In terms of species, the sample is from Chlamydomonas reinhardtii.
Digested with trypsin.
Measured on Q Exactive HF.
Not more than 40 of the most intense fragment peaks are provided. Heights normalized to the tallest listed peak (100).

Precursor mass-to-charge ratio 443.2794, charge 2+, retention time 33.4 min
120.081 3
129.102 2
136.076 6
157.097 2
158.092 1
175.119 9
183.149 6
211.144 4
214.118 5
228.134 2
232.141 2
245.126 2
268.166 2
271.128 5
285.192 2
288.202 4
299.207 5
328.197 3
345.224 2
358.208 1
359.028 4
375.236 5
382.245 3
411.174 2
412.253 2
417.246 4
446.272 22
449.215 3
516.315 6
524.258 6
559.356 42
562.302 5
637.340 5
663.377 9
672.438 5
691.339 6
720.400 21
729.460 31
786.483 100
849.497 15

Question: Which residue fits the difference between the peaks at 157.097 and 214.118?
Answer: Measured gap 57.021 versus residue mass 57.021: a match to glycine (G).

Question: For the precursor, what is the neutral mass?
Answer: Subtract 1.00728 from the m/z and multiply the result by 2: 884.544 Da.

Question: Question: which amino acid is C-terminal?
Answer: Arginine, symbol R.

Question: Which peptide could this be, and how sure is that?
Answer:
  VGGLLALSR, very high, 99%

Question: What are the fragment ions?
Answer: 175.119: y1, 375.236: y3, 446.272: y4, 559.356: y5, 672.438: y6, 729.460: y7, 786.483: y8, 157.097: b2, 214.118: b3, 158.092: y1-NH3, 245.126: y2-NH3, 358.208: y3-NH3, 129.102: a2, 228.134: internal-GGL

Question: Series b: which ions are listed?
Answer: b2 and b3.

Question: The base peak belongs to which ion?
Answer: Ion y8 is the peak at m/z 786.483: the last 8 residues (GGLLALSR), charge 1+.

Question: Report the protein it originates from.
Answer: PPM-type phosphatase domain-containing protein (CHLRE_08g365632v5, A0A2K3DGU8), residues 219 to 227.

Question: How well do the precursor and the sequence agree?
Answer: Using the theoretical m/z of 443.2795, one obtains an error of -0.1 ppm.